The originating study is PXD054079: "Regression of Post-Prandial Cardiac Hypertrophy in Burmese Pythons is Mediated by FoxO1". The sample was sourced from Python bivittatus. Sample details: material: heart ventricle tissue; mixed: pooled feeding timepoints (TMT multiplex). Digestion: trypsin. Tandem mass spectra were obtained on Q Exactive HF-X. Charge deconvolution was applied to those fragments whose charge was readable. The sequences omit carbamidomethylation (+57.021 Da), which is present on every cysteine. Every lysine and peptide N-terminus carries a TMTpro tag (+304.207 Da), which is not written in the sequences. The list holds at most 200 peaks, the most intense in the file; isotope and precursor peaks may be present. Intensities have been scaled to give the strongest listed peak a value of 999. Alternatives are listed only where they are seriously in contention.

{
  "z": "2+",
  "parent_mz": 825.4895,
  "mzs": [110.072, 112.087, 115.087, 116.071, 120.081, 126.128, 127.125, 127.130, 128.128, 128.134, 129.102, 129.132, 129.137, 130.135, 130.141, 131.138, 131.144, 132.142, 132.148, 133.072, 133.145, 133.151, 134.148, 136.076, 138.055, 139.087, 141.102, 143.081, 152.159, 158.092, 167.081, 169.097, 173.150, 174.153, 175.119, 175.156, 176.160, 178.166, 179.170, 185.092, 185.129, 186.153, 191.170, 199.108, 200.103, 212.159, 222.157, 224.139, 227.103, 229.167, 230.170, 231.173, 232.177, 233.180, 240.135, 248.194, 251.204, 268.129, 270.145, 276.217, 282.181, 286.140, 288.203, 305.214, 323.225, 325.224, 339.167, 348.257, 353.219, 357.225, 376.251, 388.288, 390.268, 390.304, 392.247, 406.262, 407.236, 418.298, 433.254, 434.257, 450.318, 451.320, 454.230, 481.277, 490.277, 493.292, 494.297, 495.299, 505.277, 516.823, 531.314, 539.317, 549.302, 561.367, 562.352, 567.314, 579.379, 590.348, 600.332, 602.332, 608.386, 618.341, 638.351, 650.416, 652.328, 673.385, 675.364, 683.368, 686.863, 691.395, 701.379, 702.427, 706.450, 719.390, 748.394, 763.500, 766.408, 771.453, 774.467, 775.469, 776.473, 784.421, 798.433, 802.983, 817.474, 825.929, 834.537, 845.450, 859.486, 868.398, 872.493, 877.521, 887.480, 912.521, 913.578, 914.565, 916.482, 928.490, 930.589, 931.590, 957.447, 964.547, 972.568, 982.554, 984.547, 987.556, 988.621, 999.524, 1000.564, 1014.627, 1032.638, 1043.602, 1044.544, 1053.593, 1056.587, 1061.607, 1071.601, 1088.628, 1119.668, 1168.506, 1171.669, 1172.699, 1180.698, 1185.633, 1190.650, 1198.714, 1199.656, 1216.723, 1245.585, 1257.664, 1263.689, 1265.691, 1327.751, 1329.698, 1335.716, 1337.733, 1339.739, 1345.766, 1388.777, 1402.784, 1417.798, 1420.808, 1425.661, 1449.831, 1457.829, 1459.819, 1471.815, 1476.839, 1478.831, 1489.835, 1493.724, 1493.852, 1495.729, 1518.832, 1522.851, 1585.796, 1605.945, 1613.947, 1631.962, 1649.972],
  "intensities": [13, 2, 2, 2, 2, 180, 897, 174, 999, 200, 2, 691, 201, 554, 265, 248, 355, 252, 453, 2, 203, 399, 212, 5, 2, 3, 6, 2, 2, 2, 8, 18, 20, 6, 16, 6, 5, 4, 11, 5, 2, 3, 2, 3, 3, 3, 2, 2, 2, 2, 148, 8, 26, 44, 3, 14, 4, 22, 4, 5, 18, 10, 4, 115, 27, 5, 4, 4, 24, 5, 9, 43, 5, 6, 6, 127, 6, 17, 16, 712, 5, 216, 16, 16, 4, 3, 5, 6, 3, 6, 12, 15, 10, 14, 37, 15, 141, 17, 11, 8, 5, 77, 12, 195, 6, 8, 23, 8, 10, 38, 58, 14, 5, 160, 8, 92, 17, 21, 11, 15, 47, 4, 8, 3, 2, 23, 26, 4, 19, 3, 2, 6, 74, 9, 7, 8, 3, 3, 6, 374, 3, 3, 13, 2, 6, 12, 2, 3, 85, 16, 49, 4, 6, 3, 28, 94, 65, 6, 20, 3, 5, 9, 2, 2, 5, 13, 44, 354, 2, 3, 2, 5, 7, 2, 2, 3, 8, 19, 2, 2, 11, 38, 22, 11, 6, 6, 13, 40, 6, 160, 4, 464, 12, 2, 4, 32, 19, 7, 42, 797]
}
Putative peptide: EPSTPALAQK
P(correct): 0.99
Mass error: -0.0 ppm; Matched intensity: 84%; Backbone bonds with an ion: 9 of 9; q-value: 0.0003; Source protein: Uncharacterized serine/threonine-protein kinase SBK3-like (LOC103059228, A0A9F2WGW6); Precursor neutral mass: 1648.964 Da
What each peak is: reporter ion at 128.13, reporter ion at 127.13, prec at 1649.97, b1 at 434.26, reporter ion at 129.13, reporter ion at 130.14, reporter ion at 132.15, reporter ion at 133.15, y6 at 931.59, reporter ion at 131.14, y9 at 1216.72, reporter ion at 130.14, reporter ion at 132.14, reporter ion at 131.14, y1 at 451.32, reporter ion at 134.15, reporter ion at 133.15, reporter ion at 129.14, reporter ion at 128.13, y3 at 650.42, reporter ion at 126.13, reporter ion at 127.13, b4 at 719.39, y2 at 579.38, a1 at 406.26, cleaved tag at 305.21, y4 at 763.50, b7 at 1000.56, b3 at 618.34, b6 at 887.48, b8 at 1071.60, b4-H2O at 701.38, y7 at 1032.64, b9 at 1199.66, a4 at 691.40, y2-NH3 at 562.35, y5 at 834.54, internal PALA at 353.22, internal PST-H2O at 268.13, y8 at 1119.67, a6 at 859.49, internal PAL at 282.18, internal PA at 169.10, a3 at 590.35, internal PALAQ at 481.28, y7-H2O at 1014.63, internal PSTPA at 454.23, internal PSTPAL at 567.31, y2-H2O at 561.37, a7 at 972.57, y9-H2O at 1198.71, b2 at 531.31, b3-H2O at 600.33, internal PST at 286.14, b5-H2O at 798.43, internal PS-H2O at 167.08, y6-NH3 at 914.57, internal PA-CO at 141.10, y7²⁺ at 516.82, a9 at 1171.67, internal PS at 185.09, a8 at 1043.60, internal TPA at 270.15, internal AQ at 200.10, b8-H2O at 1053.59, internal TP at 199.11, b7-H2O at 982.55, internal AL at 185.13